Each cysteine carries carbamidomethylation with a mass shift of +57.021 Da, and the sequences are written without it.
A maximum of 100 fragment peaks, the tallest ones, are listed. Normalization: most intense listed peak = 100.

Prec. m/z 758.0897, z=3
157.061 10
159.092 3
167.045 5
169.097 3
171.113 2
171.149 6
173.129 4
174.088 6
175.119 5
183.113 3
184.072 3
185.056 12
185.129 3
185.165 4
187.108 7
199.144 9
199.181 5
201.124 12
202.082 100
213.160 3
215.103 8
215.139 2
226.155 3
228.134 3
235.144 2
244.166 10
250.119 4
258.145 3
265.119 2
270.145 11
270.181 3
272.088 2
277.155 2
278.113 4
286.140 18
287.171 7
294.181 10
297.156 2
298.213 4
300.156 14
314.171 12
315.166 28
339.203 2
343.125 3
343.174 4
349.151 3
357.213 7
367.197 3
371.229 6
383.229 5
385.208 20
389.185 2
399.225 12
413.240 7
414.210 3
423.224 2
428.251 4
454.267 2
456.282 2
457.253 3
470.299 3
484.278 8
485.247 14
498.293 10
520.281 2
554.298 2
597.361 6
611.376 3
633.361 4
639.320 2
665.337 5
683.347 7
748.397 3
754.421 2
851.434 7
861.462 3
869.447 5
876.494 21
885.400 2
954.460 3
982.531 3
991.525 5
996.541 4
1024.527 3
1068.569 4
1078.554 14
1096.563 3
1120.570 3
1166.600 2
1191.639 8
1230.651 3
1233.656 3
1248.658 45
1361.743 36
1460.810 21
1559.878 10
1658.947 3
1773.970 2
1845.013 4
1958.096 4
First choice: SNILADVVVLGLSDSRPIEFK
Confidence: almost certain
Lower-ranked matches: none found
Mods: none
Calculated mass: 2271.2474 Da
Error: -0.1 ppm
Share of listed intensity explained: 70%
Bonds covered: 16 of 20
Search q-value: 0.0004
Order not fixed by the main ion series: S1-N2, S15-R16, P17-I18, F20-K21
Ion assignments: int(LG) 171.11 | int(VV-CO) 171.15 | int(LS-CO) 173.13 | a2 174.09 | int(LS-H2O) 183.11 | b2-H2O 184.07 | b2-NH3 185.06 | int(LA) 185.13 | int(VL-CO) 185.17 | int(DV-CO) 187.11 | int(VV) 199.14 | int(LS) 201.12 | b2 202.08 | int(VL) 213.16 | int(DV) 215.10 | int(NI) 228.13 | int(GLS) 258.15 | int(VLG) 270.18 | y2-NH3 277.16 | int(ADV) 286.14 | a3 287.17 | y2 294.18 | b3-H2O 297.16 | int(ILA) 298.21 | int(LAD) 300.16 | int(DVV) 314.17 | b3 315.17 | int(LGLS) 371.23 | int(ADVV) 385.21 | int(LADV) 399.23 | int(ILAD) 413.24 | y3 423.22 | b4 428.25 | y5 633.36 | y7 876.49 | y8 991.53 | y9 1078.55 | y10 1191.64 | y11-H2O 1230.65 | y11 1248.66 | y12 1361.74 | y13 1460.81 | y14 1559.88 | y15 1658.95 | y16 1773.97 | y17 1845.01 | y18 1958.10

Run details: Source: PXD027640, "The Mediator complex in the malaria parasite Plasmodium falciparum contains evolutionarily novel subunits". Taxon: Plasmodium falciparum 3D7. Sample conditions: strain: 3D7; genotype: PfMed31 HA-tagged; treatment: bait: PfMed31-HA. Peptides were generated by digestion with trypsin. Acquired on Q Exactive.